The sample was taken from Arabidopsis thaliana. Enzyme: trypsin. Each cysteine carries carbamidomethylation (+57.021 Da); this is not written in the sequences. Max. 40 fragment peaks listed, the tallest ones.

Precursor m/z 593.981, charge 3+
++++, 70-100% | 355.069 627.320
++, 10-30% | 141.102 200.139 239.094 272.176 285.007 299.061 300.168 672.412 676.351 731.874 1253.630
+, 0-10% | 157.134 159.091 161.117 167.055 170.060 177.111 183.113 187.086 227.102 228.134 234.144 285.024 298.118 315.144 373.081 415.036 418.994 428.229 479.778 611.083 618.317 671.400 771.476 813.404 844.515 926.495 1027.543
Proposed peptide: LWQVPETLHEEALSK
Probability correct: 0.98
Lower-ranked matches: none found
Matched intensity: 38%; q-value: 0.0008; Measured neutral mass: 1778.921 Da; Stretches of unproven order: L1-W2, P5-E6, E10-L13, S14-K15
Ion assignments:
immonium W: 159.091
y2: 234.144
a2: 272.176
b2: 300.168
b3: 428.229
y11-H2O++: 618.317
y11++: 627.320
y6: 676.351
y13-H2O++: 731.874
y7: 813.404
y8: 926.495
y9: 1027.543
y11: 1253.630